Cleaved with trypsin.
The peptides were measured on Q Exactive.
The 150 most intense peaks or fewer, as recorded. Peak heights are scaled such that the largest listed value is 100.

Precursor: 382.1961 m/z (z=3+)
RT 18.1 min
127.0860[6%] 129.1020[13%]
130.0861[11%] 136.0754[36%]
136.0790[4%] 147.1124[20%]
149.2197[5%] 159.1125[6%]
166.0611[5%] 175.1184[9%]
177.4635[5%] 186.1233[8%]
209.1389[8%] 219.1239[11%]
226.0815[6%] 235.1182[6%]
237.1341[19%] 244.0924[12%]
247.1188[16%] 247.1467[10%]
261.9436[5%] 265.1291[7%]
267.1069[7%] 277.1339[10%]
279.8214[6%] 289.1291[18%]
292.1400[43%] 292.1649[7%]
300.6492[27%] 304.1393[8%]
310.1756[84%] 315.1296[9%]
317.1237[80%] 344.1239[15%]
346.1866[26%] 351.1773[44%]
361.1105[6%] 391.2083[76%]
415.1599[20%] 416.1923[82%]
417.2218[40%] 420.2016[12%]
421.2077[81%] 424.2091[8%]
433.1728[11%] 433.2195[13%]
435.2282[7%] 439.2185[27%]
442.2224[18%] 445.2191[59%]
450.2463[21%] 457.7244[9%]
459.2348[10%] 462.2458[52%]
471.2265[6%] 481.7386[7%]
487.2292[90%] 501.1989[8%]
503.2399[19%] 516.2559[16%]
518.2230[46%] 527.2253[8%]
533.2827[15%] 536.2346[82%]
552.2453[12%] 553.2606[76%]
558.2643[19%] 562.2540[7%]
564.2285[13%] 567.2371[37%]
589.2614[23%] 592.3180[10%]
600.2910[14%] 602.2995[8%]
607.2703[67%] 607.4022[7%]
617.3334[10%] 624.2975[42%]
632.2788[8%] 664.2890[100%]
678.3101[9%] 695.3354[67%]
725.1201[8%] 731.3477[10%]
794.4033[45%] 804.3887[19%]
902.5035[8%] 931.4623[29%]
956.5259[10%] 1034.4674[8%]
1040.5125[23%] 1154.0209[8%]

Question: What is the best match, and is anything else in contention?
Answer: NVHVAANEYK
Reliability: 99%
Lower-ranked matches: none found

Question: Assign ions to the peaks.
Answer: 129.1020 = y1-H2O, 130.0861 = y1-NH3, 136.0754 = immonium Y, 147.1124 = y1, 186.1233 = a2, 277.1339 = y4²⁺, 292.1649 = y2-H2O, 304.1393 = y5-NH3²⁺, 310.1756 = y2, 315.1296 = ANE internal, 351.1773 = b3, 421.2077 = y3-H2O, 433.2195 = b4-NH3, 439.2185 = y3, 450.2463 = b4, 457.7244 = y8-NH3²⁺, 536.2346 = y4-NH3, 553.2606 = y4, 592.3180 = b6, 607.2703 = y5-NH3, 624.2975 = y5, 678.3101 = y6-NH3, 695.3354 = y6, 794.4033 = y7, 931.4623 = y8

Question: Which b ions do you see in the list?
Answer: b3, b4 and b6.

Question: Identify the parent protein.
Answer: DNA mismatch repair protein MutS (mutS, P0C1S1), residues 732 to 741 (shared; other genes: 2).